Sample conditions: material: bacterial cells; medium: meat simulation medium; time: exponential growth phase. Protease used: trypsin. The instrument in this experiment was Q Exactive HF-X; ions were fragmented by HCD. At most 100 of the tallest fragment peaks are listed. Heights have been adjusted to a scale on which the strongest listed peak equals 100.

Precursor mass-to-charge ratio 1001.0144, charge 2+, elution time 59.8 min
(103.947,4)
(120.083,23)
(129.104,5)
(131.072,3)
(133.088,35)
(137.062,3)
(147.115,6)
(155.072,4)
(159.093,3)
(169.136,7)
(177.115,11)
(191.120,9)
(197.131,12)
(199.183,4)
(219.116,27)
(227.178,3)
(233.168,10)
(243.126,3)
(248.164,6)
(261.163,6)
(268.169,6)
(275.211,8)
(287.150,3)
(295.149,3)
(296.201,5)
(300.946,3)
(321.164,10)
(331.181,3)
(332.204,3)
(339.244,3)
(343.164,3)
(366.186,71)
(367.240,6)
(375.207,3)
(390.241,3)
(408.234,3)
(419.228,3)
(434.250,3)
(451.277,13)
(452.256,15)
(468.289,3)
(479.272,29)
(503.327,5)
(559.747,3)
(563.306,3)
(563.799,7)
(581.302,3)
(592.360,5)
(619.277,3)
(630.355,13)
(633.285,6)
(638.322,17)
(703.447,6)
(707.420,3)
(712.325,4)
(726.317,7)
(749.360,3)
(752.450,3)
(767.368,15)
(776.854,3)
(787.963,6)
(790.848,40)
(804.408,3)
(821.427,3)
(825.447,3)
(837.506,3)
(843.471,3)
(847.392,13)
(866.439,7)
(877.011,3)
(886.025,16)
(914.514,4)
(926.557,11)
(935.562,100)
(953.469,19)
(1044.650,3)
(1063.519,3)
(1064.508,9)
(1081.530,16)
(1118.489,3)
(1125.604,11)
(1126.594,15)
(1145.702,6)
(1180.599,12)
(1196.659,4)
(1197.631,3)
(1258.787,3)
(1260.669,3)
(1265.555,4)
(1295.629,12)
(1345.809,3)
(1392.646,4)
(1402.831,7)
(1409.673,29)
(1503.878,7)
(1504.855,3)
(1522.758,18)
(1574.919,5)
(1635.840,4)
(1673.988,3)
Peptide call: AFFIINDVQSVEGEGFTK [confident]
Intensity explained: 46%
Bonds covered: 15 of 17
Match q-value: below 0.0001
Protein match: YitT family protein (CKN69_12715, A0A2R8A271)
Position in protein: 259-276
Protein's organism: Carnobacterium divergens
Precursor neutral mass: 2000.014 Da
Residues the ladder does not order: A1-F2, G15-F16
Interpreted peaks: F immonium (120.08), y1-H2O (129.10), y1 (147.12), a2 (191.12), internal II-CO (199.18), b2 (219.12), internal II (227.18), internal FI-CO (233.17), y2 (248.16), internal FI (261.16), internal FF (295.15), internal IND (343.16), b3 (366.19), internal FFI (408.23), y4-H2O (434.25), a4 (451.28), y4 (452.26), b4 (479.27), y5 (581.30), b5 (592.36), y6 (638.32), y7-H2O (749.36), y7 (767.37), b7-NH3 (804.41), b7 (821.43), y8 (866.44), y9 (953.47), y10-H2O (1063.52), y10-NH3 (1064.51), y10 (1081.53), y11 (1180.60), y12 (1295.63), y13-NH3 (1392.65), y13 (1409.67), y14 (1522.76), y15 (1635.84)